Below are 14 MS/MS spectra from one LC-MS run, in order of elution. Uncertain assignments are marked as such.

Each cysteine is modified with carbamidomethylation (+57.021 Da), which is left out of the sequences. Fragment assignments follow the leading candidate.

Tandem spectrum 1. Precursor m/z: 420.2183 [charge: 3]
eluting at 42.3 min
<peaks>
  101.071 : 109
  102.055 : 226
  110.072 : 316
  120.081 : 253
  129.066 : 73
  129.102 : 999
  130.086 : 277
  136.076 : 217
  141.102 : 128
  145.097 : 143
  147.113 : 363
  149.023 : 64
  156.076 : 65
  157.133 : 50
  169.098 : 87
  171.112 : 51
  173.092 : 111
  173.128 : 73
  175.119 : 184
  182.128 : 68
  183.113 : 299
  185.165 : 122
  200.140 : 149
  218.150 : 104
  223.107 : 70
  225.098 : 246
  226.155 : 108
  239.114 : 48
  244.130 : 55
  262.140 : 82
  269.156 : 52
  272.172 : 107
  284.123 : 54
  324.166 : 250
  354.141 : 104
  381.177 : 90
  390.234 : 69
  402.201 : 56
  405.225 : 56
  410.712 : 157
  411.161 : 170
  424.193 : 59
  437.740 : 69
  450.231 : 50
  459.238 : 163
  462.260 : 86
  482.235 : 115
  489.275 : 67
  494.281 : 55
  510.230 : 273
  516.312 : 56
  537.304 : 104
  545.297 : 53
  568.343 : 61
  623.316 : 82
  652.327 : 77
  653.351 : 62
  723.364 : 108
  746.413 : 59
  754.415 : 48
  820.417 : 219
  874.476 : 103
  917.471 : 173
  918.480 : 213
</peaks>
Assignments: 147.11 y1 +K; 262.14 y2 +D; 390.23 y3 +K; 537.30 y4 +F; 269.16 y4++; 652.33 y5 +D; 723.36 y6 +A; 820.42 y7 +P; 410.71 y7++; 917.47 y8 +P; 459.24 y8++; 129.10 y1-H2O; 130.09 y1-NH3; 244.13 y2-H2O; 402.20 y7-NH3++; 450.23 y8-H2O++; 324.17 b3-H2O; 101.07 a1; 200.14 a2; 284.12 internal-PAD; 381.18 internal-PPAD; 120.08 F immonium
Putative IDs: {"QVNPPADFKDK": "99%"}
Elemental formula: C56H87N15O18
Share of listed intensity explained: 45%
Bond coverage: 8 of 10
Peptide ends: one end was not made by the enzyme

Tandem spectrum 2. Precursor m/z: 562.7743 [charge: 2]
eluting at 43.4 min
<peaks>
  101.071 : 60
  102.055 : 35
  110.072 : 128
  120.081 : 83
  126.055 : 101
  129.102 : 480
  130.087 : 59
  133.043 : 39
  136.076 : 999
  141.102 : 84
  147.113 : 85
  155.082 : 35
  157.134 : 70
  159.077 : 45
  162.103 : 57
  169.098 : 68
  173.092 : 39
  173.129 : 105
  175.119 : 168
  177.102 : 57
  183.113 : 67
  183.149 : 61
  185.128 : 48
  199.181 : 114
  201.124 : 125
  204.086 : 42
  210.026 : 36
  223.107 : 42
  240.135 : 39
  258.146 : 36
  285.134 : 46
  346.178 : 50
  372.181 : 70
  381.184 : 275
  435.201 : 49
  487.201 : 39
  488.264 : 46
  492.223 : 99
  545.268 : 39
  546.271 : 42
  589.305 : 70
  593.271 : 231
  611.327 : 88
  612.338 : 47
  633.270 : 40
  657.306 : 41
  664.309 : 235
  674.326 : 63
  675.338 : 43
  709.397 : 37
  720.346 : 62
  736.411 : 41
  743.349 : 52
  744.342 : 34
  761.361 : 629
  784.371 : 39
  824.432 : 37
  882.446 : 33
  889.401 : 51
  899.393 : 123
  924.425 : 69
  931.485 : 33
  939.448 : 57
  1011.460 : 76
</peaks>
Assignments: 147.11 y1 +K; 435.20 y3 +CQ; 492.22 y4 +G; 593.27 y5 +T; 664.31 y6 +A; 761.36 y7 +P; 381.18 y7++; 924.43 y8 +Y; 1011.46 y9 +S; 201.12 b2 +IS; 129.10 y1-H2O; 130.09 y1-NH3; 258.15 y2-NH3; 743.35 y7-H2O; 744.34 y7-NH3; 372.18 y7-H2O++; 183.11 b2-H2O; 346.18 b3-H2O; 173.13 a2; 141.10 internal-PA-CO; 155.08 internal-AT-H2O; 159.08 internal-TG; 169.10 internal-PA; 173.09 internal-AT; 487.20 internal-PATGC; 101.07 Q immonium; 133.04 C(cam) immonium; 136.08 Y immonium
Putative IDs: {"ISYPATGCQK": "99%"}
Elemental formula: C48H77N13O16S
Share of listed intensity explained: 66%
Bond coverage: 8 of 9
Peptide ends: one end was not made by the enzyme

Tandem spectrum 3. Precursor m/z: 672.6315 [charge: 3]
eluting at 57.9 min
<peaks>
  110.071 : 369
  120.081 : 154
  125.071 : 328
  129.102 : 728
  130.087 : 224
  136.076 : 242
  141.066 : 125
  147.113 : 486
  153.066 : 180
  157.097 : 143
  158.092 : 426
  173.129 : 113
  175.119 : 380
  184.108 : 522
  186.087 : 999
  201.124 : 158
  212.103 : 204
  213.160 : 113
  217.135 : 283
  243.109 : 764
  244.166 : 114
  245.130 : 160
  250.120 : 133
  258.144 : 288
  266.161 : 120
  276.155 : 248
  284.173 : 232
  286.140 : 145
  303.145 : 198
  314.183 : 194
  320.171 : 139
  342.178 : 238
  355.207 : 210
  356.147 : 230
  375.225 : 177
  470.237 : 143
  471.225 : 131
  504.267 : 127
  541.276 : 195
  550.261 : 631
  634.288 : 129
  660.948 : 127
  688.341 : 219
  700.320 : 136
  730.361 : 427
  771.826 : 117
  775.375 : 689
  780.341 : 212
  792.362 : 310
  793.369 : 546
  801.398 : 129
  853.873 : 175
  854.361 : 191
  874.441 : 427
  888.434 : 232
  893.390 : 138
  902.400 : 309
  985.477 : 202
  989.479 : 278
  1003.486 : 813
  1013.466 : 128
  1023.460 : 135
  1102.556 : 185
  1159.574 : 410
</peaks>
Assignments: 147.11 y1 +K; 276.16 y2 +E; 375.23 y3 +V; 504.27 y4 +E; 730.36 y6 +PE; 801.40 y7 +A; 888.43 y8 +S; 989.48 y9 +T; 700.32 y13++; 780.34 y14++ +C; 853.87 y15++ +F; 902.40 y16++ +P; 212.10 b2 +NP; 129.10 y1-H2O; 130.09 y1-NH3; 258.14 y2-H2O; 634.29 y12-NH3++; 771.83 y14-NH3++; 893.39 y16-H2O++; 184.11 a2; 342.18 internal-PPF; 356.15 internal-PEE; 110.07 H immonium; 120.08 F immonium
Putative IDs: {"NPPFCDGTHTSAPEEVEK isolated at M+1": "99%"}
Elemental formula: C85H127N23O32S
Share of listed intensity explained: 36%
Bond coverage: 12 of 17

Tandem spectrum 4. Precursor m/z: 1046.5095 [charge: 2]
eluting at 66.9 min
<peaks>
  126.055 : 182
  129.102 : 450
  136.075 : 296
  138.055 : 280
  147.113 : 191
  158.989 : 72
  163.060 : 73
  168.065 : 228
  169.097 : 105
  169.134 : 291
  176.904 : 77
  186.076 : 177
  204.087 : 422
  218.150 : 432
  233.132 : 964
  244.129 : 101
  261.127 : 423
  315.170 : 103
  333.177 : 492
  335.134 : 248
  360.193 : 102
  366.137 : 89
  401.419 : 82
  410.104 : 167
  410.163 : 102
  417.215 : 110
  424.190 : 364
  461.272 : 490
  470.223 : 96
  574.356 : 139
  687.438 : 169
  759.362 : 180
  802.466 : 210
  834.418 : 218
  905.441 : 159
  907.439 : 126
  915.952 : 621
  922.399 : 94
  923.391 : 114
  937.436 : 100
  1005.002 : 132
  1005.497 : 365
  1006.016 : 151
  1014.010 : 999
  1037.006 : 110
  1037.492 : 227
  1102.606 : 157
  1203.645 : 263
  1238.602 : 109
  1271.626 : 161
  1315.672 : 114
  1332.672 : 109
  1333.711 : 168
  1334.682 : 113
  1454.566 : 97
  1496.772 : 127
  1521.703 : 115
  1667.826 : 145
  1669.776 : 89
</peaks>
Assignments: 147.11 y1 +K; 218.15 y2 +A; 333.18 y3 +D; 461.27 y4 +K; 574.36 y5 +I; 687.44 y6 +L; 802.47 y7 +D; 1102.61 y10 +GKD; 1667.83 y15; 261.13 b2 +M[Oxidation]I; 424.19 b3 +Y; 937.44 b16++; 129.10 y1-H2O; 315.17 y3-H2O; 1315.67 y12-NH3; 360.19 b3-CH4SO; 417.22 b4-CH4SO; 233.13 a2; 1037.49 p-NH3++; 244.13 internal-KD; 136.08 Y immonium
Putative IDs: {"M[Oxidation]IYGN[Deamidated]YETGKDDLIKDAK isolated at M+1": "85%", "other": "15%"}
Elemental formula: C91H143N21O33S
Share of listed intensity explained: 44%
Bond coverage: 10 of 17

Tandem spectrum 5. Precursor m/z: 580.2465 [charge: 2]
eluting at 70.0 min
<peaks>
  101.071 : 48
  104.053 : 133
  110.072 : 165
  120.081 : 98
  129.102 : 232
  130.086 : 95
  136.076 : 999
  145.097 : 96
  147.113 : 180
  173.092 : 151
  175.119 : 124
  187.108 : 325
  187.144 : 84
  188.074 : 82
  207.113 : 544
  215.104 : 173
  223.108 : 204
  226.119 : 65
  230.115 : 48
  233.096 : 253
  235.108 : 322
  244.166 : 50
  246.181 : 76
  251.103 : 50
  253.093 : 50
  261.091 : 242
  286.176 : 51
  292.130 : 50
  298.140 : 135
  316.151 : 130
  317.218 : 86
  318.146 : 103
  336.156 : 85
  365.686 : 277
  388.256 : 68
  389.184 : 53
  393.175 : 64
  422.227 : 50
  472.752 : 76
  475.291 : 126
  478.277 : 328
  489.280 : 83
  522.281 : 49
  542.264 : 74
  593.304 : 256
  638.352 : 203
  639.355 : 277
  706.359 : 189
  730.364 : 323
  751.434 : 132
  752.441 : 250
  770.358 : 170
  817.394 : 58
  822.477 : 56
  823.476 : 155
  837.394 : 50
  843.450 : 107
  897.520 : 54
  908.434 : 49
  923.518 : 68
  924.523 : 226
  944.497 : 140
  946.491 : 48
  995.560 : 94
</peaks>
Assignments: 147.11 y1 +K; 542.26 y4 +TM[Oxidation]F; 770.36 y6 +PM; 261.09 b2 +ME; 129.10 y1-H2O; 130.09 y1-NH3; 706.36 y6-CH4SO; 233.10 a2; 104.05 M immonium; 120.08 F immonium
Putative IDs: {"MEEPMTM[Oxidation]FK": "70%", "other": "30%"}

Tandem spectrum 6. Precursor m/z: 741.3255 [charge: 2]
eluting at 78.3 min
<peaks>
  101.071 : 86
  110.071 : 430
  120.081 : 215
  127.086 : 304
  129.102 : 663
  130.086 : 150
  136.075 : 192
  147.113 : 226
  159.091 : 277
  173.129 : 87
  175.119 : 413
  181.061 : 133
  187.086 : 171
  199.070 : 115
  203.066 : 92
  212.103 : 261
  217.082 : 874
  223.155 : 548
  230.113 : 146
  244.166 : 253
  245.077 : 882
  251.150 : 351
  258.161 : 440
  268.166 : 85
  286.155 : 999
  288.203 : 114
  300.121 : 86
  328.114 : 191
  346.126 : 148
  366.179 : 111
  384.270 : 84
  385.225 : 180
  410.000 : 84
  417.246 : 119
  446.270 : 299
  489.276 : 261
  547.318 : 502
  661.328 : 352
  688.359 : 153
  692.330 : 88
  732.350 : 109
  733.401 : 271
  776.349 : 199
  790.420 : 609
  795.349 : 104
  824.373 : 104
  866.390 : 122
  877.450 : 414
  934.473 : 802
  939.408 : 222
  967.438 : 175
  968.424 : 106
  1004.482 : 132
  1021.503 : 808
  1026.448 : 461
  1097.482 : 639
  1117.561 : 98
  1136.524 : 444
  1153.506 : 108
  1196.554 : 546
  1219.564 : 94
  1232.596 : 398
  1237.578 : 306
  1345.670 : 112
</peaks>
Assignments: 175.12 y1 +R; 288.20 y2 +L; 446.27 y4 +GT; 547.32 y5 +T; 733.40 y6 +W; 790.42 y7 +G; 877.45 y8 +S; 934.47 y9 +G; 1021.50 y10 +S; 1136.52 y11 +D; 1237.58 y12 +T; 245.08 b2 +DE; 346.13 b3 +T; 1004.48 y10-NH3; 1219.56 y12-H2O; 328.11 b3-H2O; 217.08 a2; 203.07 internal-DS; 159.09 W immonium
Putative IDs: {"DETDSGSGWTGTLR": "99%"}
Elemental formula: C60H92N18O26
Share of listed intensity explained: 41%
Bond coverage: 11 of 13
Peptide ends: one end was not made by the enzyme

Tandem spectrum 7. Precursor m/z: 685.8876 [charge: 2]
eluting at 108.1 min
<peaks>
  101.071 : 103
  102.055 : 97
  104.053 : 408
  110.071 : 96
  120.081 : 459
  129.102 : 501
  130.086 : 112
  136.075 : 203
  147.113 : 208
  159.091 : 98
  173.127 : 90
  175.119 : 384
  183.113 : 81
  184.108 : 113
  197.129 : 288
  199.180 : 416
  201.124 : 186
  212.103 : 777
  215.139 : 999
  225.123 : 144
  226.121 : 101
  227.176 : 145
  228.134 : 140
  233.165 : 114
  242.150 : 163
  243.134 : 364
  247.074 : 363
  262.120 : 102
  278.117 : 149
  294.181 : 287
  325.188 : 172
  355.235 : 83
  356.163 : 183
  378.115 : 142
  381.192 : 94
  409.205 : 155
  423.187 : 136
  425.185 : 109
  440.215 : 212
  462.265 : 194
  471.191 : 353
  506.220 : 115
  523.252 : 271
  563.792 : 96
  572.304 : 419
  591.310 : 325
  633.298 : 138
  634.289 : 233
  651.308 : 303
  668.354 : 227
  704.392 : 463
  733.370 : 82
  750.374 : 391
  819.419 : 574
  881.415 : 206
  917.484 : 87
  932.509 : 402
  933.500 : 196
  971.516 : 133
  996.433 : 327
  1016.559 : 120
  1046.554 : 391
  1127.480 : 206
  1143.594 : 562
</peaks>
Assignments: 175.12 y1 +R; 462.27 y4 +TVS; 591.31 y5 +E; 704.39 y6 +L; 819.42 y7 +D; 932.51 y8 +L; 1046.55 y9 +N; 1143.59 y10 +P; 572.30 y10++; 227.18 b2 +LL; 563.79 y10-NH3++; 199.18 a2; 325.19 internal-LPN; 440.22 internal-PNLD; 102.06 E immonium
Putative IDs: {"LLPNLDLETVSR isolated at M+1": "99%"}
Elemental formula: C60H104N16O20
Share of listed intensity explained: 31%
Bond coverage: 8 of 11

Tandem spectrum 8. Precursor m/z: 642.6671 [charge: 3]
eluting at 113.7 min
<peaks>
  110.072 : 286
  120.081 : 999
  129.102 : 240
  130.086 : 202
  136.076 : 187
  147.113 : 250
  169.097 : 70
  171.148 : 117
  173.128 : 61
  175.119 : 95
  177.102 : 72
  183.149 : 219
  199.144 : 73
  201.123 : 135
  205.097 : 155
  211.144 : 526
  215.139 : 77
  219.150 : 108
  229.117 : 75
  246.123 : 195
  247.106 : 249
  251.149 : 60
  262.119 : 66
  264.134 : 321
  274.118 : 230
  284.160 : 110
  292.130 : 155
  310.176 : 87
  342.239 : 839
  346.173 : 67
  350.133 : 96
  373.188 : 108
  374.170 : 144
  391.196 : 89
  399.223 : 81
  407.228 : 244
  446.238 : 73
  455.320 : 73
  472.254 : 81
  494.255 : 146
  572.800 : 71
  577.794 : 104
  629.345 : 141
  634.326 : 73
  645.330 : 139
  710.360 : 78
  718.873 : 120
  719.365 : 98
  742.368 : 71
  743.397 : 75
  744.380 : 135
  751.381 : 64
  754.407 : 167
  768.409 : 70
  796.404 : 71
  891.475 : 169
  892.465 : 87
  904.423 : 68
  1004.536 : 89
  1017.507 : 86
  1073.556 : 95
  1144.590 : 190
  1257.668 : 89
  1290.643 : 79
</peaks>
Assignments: 147.11 y1 +K; 1073.56 y9; 1144.59 y10 +A; 572.80 y10++; 1257.67 y11 +L; 629.35 y11++; 743.40 y13++ +DI; 205.10 b2 +FG; 292.13 b3 +S; 129.10 y1-H2O; 130.09 y1-NH3; 274.12 b3-H2O; 177.10 a2; 264.13 a3; 350.13 internal-SFD; 120.08 F immonium
Putative IDs: {"FGSFDILADEEVRQGLK isolated at M+2": "90%"}
Elemental formula: C86H134N22O28
Share of listed intensity explained: 34%
Bond coverage: 7 of 16

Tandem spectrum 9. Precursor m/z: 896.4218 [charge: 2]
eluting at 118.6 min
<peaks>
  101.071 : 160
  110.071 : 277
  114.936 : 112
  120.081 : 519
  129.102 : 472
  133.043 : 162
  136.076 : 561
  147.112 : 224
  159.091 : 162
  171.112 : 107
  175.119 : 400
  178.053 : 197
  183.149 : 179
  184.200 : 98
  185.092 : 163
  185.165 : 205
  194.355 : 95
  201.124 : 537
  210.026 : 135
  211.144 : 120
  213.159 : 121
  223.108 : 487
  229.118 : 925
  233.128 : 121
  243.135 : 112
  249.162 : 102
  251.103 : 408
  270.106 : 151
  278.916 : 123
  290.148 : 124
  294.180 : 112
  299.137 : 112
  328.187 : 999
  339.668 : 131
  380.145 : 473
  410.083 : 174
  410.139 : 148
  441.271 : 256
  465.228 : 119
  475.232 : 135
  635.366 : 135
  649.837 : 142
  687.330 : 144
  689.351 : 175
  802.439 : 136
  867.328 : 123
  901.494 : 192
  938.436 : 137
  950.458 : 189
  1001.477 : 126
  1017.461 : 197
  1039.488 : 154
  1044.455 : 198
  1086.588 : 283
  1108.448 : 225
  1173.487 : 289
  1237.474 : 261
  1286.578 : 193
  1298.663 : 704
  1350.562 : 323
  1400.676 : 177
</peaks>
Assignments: 175.12 y1 +R; 290.15 y2 +D; 1108.45 y8; 1350.56 y10 +LE; 229.12 b2 +DL; 328.19 b3 +V; 441.27 b4 +I; 1044.46 y8-CH4SO; 1173.49 y9-CH4SO; 1286.58 y10-CH4SO; 201.12 a2; 101.07 Q immonium; 159.09 W immonium
Putative IDs: {"DLVILENQDWM[Oxidation]QDR isolated at M+1": "95%"}
Elemental formula: C76H119N21O27S
Share of listed intensity explained: 33%
Bond coverage: 6 of 13

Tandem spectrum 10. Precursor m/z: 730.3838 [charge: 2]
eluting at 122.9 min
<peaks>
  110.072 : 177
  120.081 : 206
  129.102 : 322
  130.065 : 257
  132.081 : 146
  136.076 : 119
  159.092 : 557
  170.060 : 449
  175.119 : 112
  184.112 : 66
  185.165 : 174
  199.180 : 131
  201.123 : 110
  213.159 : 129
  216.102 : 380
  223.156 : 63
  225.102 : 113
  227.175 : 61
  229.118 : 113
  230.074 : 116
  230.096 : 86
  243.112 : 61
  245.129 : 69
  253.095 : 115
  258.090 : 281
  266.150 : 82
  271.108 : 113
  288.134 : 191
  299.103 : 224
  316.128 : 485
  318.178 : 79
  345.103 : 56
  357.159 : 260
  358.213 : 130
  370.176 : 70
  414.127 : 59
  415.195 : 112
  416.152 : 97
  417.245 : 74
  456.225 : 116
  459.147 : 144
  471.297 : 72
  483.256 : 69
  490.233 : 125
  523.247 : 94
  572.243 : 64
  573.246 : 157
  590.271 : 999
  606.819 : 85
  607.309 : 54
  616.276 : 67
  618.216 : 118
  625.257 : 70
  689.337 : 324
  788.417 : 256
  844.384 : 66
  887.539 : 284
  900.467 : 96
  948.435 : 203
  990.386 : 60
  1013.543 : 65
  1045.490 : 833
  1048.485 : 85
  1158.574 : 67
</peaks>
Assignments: 318.18 y3 +GNK; 417.25 y4 +V; 887.54 y8; 230.07 b2 +ND; 345.10 b3 +D; 459.15 b4 +N; 129.10 y1-H2O; 120.08 F immonium
Putative IDs: {"NDDNIPFLLVGNK isolated at M+1": "80%", "other": "20%"}

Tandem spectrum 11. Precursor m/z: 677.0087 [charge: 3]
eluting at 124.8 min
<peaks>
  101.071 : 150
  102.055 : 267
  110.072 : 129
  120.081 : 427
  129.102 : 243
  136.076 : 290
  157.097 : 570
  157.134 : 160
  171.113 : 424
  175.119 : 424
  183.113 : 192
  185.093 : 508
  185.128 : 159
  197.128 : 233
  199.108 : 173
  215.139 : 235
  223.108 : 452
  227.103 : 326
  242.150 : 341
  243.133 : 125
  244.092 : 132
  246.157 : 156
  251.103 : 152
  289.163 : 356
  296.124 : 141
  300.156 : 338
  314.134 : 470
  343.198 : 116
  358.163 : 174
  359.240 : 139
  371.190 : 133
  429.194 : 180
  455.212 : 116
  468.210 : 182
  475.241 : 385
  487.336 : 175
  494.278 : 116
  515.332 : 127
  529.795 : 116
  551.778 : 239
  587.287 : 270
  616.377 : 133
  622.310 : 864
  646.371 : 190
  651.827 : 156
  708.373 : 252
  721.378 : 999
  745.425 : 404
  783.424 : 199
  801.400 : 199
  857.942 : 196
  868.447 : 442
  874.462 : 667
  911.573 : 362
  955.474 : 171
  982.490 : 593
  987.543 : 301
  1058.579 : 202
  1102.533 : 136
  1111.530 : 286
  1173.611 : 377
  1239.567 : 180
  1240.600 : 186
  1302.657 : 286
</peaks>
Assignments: 175.12 y1 +R; 246.16 y2 +A; 359.24 y3 +I; 487.34 y4 +K; 616.38 y5 +E; 745.43 y6 +E; 874.46 y7 +E; 987.54 y8 +L; 494.28 y8++; 1058.58 y9 +A; 529.80 y9++; 1173.61 y10 +D; 1302.66 y11 +E; 651.83 y11++; 708.37 y12++ +L; 801.40 y14++ +DA; 857.94 y15++ +L; 185.09 b2 +SP; 314.13 b3 +E; 296.12 b3-H2O; 157.10 a2; 300.16 internal-LDA; 358.16 internal-ELD; 455.21 internal-PELD; 102.06 E immonium
Putative IDs: {"SPELDALEDALEEEKIAR isolated at M+1": "99%"}
Elemental formula: C86H142N22O34
Share of listed intensity explained: 39%
Bond coverage: 15 of 17

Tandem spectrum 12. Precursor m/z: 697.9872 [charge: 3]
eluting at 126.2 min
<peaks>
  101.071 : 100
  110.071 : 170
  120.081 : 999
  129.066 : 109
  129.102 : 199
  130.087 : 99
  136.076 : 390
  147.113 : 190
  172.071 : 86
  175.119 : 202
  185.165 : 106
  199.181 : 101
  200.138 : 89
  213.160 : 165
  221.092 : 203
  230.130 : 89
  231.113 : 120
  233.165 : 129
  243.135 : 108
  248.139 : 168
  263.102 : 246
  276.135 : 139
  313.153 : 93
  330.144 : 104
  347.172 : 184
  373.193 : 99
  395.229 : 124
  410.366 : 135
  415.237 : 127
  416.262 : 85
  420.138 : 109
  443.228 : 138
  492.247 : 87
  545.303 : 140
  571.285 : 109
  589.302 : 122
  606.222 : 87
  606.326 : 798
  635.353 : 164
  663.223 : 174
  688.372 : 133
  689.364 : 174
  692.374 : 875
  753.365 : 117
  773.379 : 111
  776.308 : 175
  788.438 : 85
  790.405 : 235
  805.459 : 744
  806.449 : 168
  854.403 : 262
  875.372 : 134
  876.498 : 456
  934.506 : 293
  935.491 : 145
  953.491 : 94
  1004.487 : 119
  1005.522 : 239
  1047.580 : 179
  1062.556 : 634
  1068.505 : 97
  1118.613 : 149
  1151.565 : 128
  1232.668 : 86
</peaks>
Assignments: 147.11 y1 +K; 395.23 y3 +TF; 606.33 y5 +PN; 753.37 y6 +M[Oxidation]; 854.40 y7 +T; 1068.51 y9 +DV; 129.07 b2 +GA; 663.22 b6; 776.31 b7 +L; 875.37 b8 +V; 129.10 y1-H2O; 130.09 y1-NH3; 492.25 y4-NH3; 589.30 y5-NH3; 689.36 y6-CH4SO; 790.41 y7-CH4SO; 101.07 a2; 313.15 internal-PNT; 373.19 internal-CVL; 420.14 internal-CCV; 120.08 F immonium
Putative IDs: {"GADCCVLVFDVTM[Oxidation]PNTFK isolated at M+2": "99%"}
Elemental formula: C90H140N22O29S3
Share of listed intensity explained: 35%
Bond coverage: 10 of 17

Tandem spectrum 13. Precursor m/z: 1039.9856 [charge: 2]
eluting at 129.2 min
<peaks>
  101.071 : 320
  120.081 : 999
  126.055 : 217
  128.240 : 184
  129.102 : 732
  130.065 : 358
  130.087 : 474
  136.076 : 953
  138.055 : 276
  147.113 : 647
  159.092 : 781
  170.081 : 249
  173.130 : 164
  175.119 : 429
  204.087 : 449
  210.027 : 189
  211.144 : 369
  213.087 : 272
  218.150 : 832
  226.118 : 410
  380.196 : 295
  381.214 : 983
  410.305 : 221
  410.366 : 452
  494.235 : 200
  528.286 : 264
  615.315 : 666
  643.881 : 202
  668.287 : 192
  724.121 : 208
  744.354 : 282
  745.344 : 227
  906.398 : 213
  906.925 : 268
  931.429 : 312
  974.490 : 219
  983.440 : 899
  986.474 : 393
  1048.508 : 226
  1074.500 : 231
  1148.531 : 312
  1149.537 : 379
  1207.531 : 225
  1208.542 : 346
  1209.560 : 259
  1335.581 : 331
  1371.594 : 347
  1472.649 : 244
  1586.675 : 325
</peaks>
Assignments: 147.11 y1 +K; 218.15 y2 +A; 381.21 y3 +Y; 528.29 y4 +F; 1472.65 y11; 1586.68 y12 +N; 906.40 y14++ +PQ; 983.44 y16++ +PG; 211.14 b2 +LP; 129.10 y1-H2O; 130.09 y1-NH3; 226.12 internal-PQ; 380.20 internal-PGPQ; 494.24 internal-PGPQN; 101.07 Q immonium; 120.08 F immonium; 136.08 Y immonium; 159.09 W immonium
Putative IDs: {"LPGPQNSYN[Deamidated]YWETFYAK": "70%", "LPGPQN[Deamidated]SYNYWETFYAK": "10%", "other": "20%"}

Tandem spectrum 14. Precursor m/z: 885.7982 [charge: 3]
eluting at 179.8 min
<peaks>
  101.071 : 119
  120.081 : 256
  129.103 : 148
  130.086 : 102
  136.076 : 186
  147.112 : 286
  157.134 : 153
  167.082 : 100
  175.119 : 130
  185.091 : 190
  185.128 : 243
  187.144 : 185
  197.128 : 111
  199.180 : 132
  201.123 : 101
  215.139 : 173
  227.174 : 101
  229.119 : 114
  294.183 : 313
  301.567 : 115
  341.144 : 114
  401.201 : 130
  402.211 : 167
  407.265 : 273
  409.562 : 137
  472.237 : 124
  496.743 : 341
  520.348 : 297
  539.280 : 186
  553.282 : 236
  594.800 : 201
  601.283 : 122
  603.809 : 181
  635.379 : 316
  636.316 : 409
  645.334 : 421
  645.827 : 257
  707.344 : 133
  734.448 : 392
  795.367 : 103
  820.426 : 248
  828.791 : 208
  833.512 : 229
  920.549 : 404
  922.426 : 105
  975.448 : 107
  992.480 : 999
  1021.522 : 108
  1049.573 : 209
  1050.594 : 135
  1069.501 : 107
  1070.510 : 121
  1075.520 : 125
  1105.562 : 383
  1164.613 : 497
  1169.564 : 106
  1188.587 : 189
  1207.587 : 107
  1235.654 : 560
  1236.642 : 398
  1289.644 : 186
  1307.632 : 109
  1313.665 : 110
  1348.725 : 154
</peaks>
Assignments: no assignments
Putative IDs: no peptide assigned

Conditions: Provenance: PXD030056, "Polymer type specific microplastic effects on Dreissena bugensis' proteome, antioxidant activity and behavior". The sample is from Dreissena rostriformis bugensis. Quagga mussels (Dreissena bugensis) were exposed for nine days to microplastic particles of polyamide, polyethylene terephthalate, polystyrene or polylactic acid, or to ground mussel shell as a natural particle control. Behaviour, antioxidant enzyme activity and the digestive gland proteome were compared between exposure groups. Digestive gland lysed in urea/thiourea/CHAPS buffer, sonicated, reduced, alkylated and trypsin-digested in solution; nano-LC on PepMap C18 (50 cm) with 170 min gradient; Q Exactive HF-X data-dependent acquisition, top 15. The protease here was trypsin. Instrument used: Q Exactive HF-X.